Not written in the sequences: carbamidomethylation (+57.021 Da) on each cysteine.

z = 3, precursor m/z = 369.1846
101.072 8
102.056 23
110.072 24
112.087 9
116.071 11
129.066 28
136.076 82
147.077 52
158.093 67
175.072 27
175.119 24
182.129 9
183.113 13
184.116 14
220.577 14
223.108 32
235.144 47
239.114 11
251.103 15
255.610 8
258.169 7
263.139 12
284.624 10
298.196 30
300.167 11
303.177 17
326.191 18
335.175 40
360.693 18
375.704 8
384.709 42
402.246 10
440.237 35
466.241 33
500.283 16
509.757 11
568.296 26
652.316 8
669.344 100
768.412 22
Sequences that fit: {"SSYVTQHQR": "99%"}
Mods: none | Molecular formula: C46H72N16O16 | Theoretical neutral mass: 1104.5312 Da | Bond coverage: 8 of 8 | From protein: Zinc finger protein 519 (ZNF519, Q8TB69) | Position in protein: 388-396 | Taxon: Homo sapiens | Residues the ladder does not order: none
What each peak is:
101.072 8 imm Q
102.056 23 unknown
110.072 24 imm H
112.087 9 imm R-NH3
116.071 11 unknown
129.066 28 unknown
136.076 82 imm Y
147.077 52 a2
158.093 67 y1-NH3
175.072 27 b2
175.119 24 y1
182.129 9 unknown
183.113 13 unknown
184.116 14 unknown
220.577 14 unknown
223.108 32 int. SY-CO
235.144 47 int. YV-CO
239.114 11 unknown
251.103 15 int. SY
255.610 8 unknown
258.169 7 unknown
263.139 12 int. YV
284.624 10 unknown
298.196 30 unknown
300.167 11 unknown
303.177 17 y2
326.191 18 unknown
335.175 40 y5++
360.693 18 unknown
375.704 8 y6-H2O++
384.709 42 y6++
402.246 10 unknown
440.237 35 y3
466.241 33 y7++
500.283 16 unknown
509.757 11 y8++
568.296 26 y4
652.316 8 y5-NH3
669.344 100 y5
768.412 22 y6

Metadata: Taxonomy: Homo sapiens. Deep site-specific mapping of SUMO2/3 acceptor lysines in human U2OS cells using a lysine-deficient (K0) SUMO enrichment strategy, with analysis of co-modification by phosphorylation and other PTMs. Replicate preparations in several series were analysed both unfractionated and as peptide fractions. Sample details: strain: U2OS; material: cells; method: Q Exactive HF; fraction: F2. Cleavage enzyme: trypsin. Fragmentation method: HCD.